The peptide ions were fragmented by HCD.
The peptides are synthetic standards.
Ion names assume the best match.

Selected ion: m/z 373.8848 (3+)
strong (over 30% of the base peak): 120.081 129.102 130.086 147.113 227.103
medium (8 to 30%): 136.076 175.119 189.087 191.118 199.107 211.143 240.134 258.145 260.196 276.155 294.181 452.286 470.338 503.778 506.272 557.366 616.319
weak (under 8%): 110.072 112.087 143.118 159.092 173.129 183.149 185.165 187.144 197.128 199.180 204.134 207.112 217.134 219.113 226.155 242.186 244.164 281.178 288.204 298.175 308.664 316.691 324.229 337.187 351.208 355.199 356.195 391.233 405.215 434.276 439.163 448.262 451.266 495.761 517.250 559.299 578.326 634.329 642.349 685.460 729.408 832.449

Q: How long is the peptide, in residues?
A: 10 residues in total.

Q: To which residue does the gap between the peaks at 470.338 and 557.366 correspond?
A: The two peaks differ by 87.028; this matches serine (S), residue mass 87.032.

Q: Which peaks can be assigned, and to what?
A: y1 +K 147.113, y2 +I 260.196, y3++ +L 187.144, y4 +P 470.338, y5 +S 557.366, y6 +K 685.460, y8++ +SE 451.266, b2 +AF 219.113, y1-H2O 129.102, y1-NH3 130.086, y2-H2O 242.186, a2 191.118, SPL internal 298.175, PLI internal 324.229, imm. F 120.081

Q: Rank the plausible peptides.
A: AFSEKSPLIK, probability 99%

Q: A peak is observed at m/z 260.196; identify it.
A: You are looking at y2 at m/z 260.196, which corresponds to the last 2 residues (IK), charge 1+.